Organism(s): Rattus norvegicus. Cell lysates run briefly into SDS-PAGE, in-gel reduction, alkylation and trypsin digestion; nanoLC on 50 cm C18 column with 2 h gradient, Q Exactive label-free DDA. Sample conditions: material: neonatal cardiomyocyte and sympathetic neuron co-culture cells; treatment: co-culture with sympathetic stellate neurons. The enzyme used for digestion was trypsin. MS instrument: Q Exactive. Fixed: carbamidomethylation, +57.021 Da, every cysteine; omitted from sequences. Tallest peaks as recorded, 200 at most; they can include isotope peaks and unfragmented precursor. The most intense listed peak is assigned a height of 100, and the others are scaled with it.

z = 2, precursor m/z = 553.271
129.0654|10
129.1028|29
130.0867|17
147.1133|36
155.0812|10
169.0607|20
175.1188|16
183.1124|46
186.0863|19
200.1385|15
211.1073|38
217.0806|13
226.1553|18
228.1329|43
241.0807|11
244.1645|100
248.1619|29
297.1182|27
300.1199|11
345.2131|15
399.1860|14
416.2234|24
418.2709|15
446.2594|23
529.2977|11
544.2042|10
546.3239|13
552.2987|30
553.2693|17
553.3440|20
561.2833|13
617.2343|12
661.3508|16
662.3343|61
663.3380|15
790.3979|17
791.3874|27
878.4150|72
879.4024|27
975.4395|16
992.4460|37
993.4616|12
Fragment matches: 147.11 [y1 +K], 244.16 [y2 +P], 345.21 [y3 +T], 446.26 [y4 +T], 561.28 [y5 +D], 662.33 [y6 +T], 791.39 [y7 +E], 878.42 [y8 +S], 992.45 [y9 +N], 228.13 [b2 +LN], 129.10 [y1-18], 130.09 [y1-17], 226.16 [y2-18], 975.44 [y9-17], 211.11 [b2-17], 200.14 [a2], 553.27 [precursor(2+)], 217.08 [int SE], 663.34 [y6 13C]
Sequence: LNSETDTTPK, probability 0.99
Chemical formula: C45H76N12O20
Theoretical neutral mass: 1104.5299 Da
Explained intensity: 59%
Bond coverage: 9 of 9
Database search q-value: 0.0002
Protein: Myoferlin (Myof, A0ABK0LPZ8)
Protein positions: 1238-1247
Species: Rattus norvegicus
Neutral mass: 1104.527 Da
Residues the ladder does not order: none